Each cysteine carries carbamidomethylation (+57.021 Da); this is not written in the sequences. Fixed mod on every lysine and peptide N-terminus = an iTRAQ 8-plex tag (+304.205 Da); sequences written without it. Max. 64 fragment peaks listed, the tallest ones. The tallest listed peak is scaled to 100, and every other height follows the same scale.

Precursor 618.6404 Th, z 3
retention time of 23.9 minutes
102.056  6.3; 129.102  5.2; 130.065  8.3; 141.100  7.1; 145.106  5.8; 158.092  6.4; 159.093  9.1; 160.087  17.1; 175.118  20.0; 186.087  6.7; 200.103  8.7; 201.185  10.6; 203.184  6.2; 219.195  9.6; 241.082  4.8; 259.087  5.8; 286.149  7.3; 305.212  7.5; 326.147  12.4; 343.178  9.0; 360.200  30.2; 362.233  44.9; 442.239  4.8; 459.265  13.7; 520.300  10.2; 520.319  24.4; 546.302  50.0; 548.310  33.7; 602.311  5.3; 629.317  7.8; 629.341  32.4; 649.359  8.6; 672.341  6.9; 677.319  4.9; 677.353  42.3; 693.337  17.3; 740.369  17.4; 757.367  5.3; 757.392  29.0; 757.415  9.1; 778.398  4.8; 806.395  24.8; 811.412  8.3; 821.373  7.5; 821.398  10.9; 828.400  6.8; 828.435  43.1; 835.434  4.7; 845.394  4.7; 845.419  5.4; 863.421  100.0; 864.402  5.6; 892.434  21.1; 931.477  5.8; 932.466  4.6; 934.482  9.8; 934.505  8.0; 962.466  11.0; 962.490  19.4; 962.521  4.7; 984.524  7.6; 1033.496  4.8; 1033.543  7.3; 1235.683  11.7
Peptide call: GWEEGVAQM(+15.99)SVGQR, probability 0.99
Formula: C71[13C]7H124N23[15N]O26S
Share of listed intensity explained: 71%
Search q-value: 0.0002
Protein match: Peptidyl-prolyl cis-trans isomerase FKBP1A (Fkbp1a, P26883)
Protein's organism: Mus musculus
Precursor neutral mass: 1852.899 Da
Order not fixed by the main ion series: G12-Q13
Fragment assignments: 175.118 [y1]; 360.200 [y3]; 459.265 [y4]; 546.302 [y5]; 693.337 [y6]; 821.398 [y7]; 892.434 [y8]; 362.233 [b1]; 548.310 [b2]; 677.353 [b3]; 806.395 [b4]; 863.421 [b5]; 962.490 [b6]; 1033.543 [b7]; 158.092 [y1-NH3]; 286.149 [y2-NH3]; 343.178 [y3-NH3]; 442.239 [y4-NH3]; 629.341 [y6-CH4SO]; 757.392 [y7-CH4SO]; 828.435 [y8-CH4SO]; 984.524 [y10-CH4SO]; 845.419 [b5-H2O]; 520.319 [a2]; 649.359 [a3]; 186.087 [int(GQ)]; 200.103 [int(AQ)]; 102.056 [E immonium]; 159.093 [W immonium]; 305.212 [cleaved tag]

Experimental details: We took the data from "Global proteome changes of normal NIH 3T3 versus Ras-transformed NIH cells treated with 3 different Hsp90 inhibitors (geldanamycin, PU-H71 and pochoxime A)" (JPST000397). Taxonomy: Mus musculus. The protease here was trypsin. The peptides were measured on TripleTOF 5600.